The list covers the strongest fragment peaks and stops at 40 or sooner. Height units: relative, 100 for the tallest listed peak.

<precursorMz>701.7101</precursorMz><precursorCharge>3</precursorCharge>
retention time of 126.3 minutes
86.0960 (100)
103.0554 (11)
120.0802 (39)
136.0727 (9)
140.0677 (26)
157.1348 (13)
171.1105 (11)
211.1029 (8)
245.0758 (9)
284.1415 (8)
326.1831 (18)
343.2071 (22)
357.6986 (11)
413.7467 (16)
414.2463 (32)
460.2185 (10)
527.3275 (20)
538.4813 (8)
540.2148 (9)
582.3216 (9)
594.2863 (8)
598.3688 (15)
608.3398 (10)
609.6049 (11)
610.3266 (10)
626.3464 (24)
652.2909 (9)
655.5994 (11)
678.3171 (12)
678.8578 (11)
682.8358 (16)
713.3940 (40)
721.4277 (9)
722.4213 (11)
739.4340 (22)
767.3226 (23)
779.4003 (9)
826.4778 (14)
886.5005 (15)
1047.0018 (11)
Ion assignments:
* 86.0960 = imm L/I
* 120.0802 = imm F
* 245.0758 = internal DE
* 326.1831 = y3-NH3
* 343.2071 = y3
* 413.7467 = y8 2+
* 414.2463 = y4
* 527.3275 = y5
* 598.3688 = y6
* 608.3398 = b6-H2O
* 626.3464 = b6
* 682.8358 = y12 2+
* 713.3940 = y7
* 721.4277 = b7-H2O
* 722.4213 = b7-NH3
* 739.4340 = b7
* 826.4778 = y8
* 886.5005 = b8
Best hit: QVSPTIIFFDELDALAPAR, 99%
Monoisotopic mass: 2102.1048 Da
Error: +1.7 ppm
Matched intensity: 63%
Bonds covered: 9 of 18
Protein match: AAA family ATPase (aaa, I3R764)
Precursor neutral mass: 2102.108 Da

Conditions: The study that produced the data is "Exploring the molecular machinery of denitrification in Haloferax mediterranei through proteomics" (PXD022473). The sample comes from Haloferax mediterranei ATCC 33500. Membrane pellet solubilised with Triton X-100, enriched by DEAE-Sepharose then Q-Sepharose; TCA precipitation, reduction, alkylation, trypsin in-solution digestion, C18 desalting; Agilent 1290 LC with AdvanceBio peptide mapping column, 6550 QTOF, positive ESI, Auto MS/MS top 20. enzyme=trypsin. Method used for fragmentation: CID.